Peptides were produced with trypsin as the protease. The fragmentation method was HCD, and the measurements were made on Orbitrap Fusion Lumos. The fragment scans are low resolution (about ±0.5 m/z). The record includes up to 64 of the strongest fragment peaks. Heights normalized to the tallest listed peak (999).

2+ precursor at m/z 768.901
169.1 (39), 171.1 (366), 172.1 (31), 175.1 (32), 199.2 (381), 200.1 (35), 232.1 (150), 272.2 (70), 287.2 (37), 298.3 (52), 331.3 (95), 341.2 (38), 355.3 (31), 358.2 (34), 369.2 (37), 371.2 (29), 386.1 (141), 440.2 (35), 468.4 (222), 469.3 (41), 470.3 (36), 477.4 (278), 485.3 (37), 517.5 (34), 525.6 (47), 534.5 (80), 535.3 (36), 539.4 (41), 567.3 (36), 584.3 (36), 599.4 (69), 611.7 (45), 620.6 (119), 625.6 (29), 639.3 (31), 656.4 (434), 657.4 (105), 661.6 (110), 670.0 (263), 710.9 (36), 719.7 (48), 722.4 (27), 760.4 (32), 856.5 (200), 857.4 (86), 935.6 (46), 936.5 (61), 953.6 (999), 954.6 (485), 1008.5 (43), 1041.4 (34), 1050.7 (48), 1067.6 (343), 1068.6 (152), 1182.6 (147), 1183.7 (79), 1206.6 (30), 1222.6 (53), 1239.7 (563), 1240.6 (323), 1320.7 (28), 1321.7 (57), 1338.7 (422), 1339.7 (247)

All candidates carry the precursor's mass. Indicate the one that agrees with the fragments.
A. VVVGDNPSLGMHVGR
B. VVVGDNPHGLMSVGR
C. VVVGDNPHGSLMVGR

It's A: VVVGDNPSLGMHVGR. Per candidate, the matched b and y ions number 23 for A, 20 for B and 20 for C.

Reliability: 99%
Assignments: 171.1 -> a2+ | 175.1 -> y1+ | 199.2 -> b2+ | 232.1 -> y2+ | 298.3 -> b3+ | 331.3 -> y3+ | 355.3 -> b4+ | 468.4 -> y4+ | 469.3 -> y4+ M+1 | 470.3 -> b5+ | 477.4 -> y9++ | 534.5 -> y10++ | 567.3 -> b6-NH3+ | 584.3 -> b6+ | 599.4 -> y5+ | 620.6 -> y12++ | 656.4 -> y6+ | 657.4 -> y6+ M+1 | 670.0 -> y13++ | 856.5 -> y8+ | 857.4 -> y8+ M+1 | 935.6 -> y9-H2O+ | 936.5 -> y9-NH3+ | 953.6 -> y9+ | 954.6 -> y9+ M+1 | 1067.6 -> y10+ | 1068.6 -> y10+ M+1 | 1182.6 -> y11+ | 1183.7 -> y11+ M+1 | 1206.6 -> b12+ | 1222.6 -> y12-NH3+ | 1239.7 -> y12+ | 1240.6 -> y12+ M+1 | 1320.7 -> y13-H2O+ | 1321.7 -> y13-NH3+ | 1338.7 -> y13+ | 1339.7 -> y13+ M+1